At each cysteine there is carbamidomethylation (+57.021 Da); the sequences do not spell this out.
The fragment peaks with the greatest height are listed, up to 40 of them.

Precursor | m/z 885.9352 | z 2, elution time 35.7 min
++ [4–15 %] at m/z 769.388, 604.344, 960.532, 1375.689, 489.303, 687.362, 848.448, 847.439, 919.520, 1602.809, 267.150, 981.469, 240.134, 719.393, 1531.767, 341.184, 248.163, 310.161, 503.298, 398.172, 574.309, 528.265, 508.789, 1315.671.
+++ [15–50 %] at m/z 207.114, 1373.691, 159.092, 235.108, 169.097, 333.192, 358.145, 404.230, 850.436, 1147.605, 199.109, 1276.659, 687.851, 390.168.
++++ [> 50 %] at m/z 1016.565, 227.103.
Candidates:
1) SFYPEMPSLTEIQTK (confidence 0.99)
PTMs: none; Elemental formula: C80H123N17O26S; Calculated monoisotopic mass: 1769.8546 Da; Matched intensity: 59%; Bond coverage: 9 of 14; Measured neutral mass: 1769.856 Da; Residues whose order the peaks leave open: S1-F2, S8-L9, T10-E11, I12-Q13, T14-K15
Interpreted peaks: 199.109 (internal PE-28); 207.114 (a_2); 227.103 (internal PE); 235.108 (b_2); 248.163 (y_2); 358.145 (internal PEM); 390.168 (internal YPE); 398.172 (b_3); 489.303 (y_4); 508.789 (y_9(2+)); 528.265 (internal PSLTE); 574.309 (y_10(2+)); 687.362 (y_12(2+)); 719.393 (y_6); 919.520 (y_8); 1016.565 (y_9); 1147.605 (y_10); 1276.659 (y_11); 1373.691 (y_12)

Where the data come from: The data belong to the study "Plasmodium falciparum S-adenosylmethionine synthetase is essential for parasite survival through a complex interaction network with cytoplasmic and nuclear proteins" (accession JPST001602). Digestion: trypsin. Fragmentation = HCD.